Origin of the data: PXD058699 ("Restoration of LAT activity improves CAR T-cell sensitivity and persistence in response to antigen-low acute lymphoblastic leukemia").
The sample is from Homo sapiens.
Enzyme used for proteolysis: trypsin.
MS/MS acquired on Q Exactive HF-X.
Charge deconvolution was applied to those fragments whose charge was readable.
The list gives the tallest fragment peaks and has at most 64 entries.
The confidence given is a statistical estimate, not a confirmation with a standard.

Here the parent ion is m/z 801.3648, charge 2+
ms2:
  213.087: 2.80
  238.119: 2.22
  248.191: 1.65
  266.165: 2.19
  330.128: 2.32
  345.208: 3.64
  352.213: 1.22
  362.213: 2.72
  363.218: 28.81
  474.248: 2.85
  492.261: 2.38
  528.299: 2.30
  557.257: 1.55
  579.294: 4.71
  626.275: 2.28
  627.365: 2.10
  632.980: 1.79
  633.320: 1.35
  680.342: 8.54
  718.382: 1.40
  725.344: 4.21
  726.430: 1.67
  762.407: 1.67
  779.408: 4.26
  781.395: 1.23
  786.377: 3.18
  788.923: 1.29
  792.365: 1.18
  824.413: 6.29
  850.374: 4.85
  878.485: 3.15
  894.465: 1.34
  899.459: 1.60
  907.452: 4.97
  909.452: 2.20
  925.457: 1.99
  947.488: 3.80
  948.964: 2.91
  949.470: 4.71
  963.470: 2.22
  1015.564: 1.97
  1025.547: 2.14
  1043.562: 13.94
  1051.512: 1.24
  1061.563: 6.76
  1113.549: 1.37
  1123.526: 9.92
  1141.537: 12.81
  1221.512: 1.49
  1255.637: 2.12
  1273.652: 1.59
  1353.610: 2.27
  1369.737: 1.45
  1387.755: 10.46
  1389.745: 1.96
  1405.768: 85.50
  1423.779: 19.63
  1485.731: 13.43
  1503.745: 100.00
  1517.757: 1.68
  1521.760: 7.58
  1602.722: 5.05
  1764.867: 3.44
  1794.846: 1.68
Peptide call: R(+6)S(ph)LNS(ph)VVTSEPDK(+4)
Estimated probability: 99%
Also possible: none found
Modified residues: a heavy SILAC label on R1, phosphorylation on S2, phosphorylation on S5 and a SILAC label on K13 | Formula: C53[13C]6H100[2H]4N18O29P2 | Precursor error: +0.4 ppm | Matched intensity: 22% | Cleavages seen: 9 of 12
Peak labels: y2 = 266.165 | b2 = 330.128 | y3-H2O = 345.208 | y3 = 363.218 | y4-H2O = 474.248 | y4 = 492.261 | b4 = 557.257 | y5 = 579.294 | b5-H3PO4 = 626.275 | y6 = 680.342 | b6-H3PO4 = 725.344 | y7 = 779.408 | precursor-H2O++ = 792.365 | b7-H3PO4 = 824.413 | y8 = 878.485 | b8-H3PO4 = 925.457 | b10-H3PO4 = 1141.537 | b10-H2O = 1221.512 | b12-H3PO4 = 1353.610